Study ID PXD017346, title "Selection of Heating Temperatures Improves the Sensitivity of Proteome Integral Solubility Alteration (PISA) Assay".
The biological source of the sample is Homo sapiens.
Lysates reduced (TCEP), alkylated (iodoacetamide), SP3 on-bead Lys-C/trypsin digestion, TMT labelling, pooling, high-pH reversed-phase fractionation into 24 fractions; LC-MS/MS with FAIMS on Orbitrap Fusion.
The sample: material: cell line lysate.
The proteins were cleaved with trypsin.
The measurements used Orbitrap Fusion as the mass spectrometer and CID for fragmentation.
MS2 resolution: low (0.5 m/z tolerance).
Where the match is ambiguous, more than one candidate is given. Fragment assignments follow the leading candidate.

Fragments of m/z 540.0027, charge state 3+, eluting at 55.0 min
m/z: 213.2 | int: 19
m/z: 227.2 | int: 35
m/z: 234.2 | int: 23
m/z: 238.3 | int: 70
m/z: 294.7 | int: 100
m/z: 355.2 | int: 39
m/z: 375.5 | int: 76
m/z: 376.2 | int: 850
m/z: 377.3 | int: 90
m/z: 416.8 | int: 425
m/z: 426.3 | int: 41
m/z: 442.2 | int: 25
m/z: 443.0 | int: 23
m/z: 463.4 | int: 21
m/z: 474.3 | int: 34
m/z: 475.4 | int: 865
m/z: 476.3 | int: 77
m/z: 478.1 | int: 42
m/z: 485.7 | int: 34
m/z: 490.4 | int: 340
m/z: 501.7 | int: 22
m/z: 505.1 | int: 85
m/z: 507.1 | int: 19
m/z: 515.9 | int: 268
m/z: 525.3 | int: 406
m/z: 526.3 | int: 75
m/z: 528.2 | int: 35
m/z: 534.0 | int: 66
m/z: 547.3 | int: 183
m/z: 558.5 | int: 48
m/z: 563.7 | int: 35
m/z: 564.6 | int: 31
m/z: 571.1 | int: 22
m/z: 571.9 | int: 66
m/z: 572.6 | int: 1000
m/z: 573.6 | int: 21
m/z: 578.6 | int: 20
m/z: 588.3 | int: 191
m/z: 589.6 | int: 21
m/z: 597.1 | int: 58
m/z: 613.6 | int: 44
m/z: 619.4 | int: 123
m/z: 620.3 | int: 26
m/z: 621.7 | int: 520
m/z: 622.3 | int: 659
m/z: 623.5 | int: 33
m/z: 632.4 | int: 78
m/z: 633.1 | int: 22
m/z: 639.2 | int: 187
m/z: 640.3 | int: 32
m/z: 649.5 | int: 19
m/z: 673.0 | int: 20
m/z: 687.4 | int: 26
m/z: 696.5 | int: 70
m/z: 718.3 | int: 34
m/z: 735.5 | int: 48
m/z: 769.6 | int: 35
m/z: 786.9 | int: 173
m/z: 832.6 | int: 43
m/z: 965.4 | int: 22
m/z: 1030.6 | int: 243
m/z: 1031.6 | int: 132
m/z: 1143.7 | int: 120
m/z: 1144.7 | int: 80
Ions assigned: 376.2 = y1 +K[TMT6plex]; 475.4 = y2 +V; 238.3 = y2^2; 588.3 = y3 +L; 294.7 = y3^2; 735.5 = y4 +F; 832.6 = y5 +P; 416.8 = y5^2; 490.4 = y6^2 +F; 547.3 = y7^2 +N; 597.1 = y8^2 +V; 632.4 = y9^2 +A; 696.5 = y10^2 +Q; 227.2 = b2 +IL; 355.2 = b3 +Q; 426.3 = b4 +A; 525.3 = b5 +V; 639.2 = b6 +N; 442.2 = b8^2 +FP; 1030.6 = b9 +F; 515.9 = b9^2; 1143.7 = b10 +L; 572.6 = b10^2; 622.3 = b11^2 +V; 377.3 = y1 isotope; 476.3 = y2 isotope; 526.3 = b5 isotope; 640.3 = b6 isotope; 1031.6 = b9 isotope; 1144.7 = b10 isotope
Peptide call: ILQAVNFPFLVK[TMT6plex] 0.99
Chemical formula: C77[13C]4H129N16[15N]O17
Intensity explained: 79%
Bond coverage: 10 of 11
Protein match: cAMP-dependent protein kinase catalytic subunit alpha (PRKACA, P17612)
Protein's organism: Homo sapiens
Residues the ladder does not order: none